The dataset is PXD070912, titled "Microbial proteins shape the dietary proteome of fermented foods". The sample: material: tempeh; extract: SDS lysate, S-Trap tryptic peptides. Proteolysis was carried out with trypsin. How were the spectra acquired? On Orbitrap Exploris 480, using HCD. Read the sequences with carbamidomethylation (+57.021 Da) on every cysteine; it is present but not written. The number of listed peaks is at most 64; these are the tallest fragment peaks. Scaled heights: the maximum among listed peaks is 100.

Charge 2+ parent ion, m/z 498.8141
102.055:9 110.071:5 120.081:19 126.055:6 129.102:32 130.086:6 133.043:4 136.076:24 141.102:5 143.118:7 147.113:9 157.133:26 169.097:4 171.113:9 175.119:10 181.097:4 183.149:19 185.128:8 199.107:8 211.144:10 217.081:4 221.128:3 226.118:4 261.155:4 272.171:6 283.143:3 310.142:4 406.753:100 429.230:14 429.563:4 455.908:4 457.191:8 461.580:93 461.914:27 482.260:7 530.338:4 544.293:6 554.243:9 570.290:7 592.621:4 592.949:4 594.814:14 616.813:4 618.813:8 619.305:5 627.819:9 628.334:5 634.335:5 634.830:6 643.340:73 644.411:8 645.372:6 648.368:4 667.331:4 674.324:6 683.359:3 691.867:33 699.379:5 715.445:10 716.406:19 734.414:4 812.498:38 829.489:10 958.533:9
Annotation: 157.13 a2, 175.12 y1, 185.13 b2, 406.75 y7++, 644.41 y5, 715.45 y6, 812.50 y7
Putative IDs:
  ALPADLIKR (strong)
Modified residues: none
Molecular formula: C45H81N13O12
Theoretical neutral mass: 995.6128 Da
Precursor error: +0.9 ppm
Share of listed intensity explained: 24%
Bond coverage: 4 of 8
Neutral mass: 995.614 Da
Order not shown by the fragments: A1-L2, D5-K8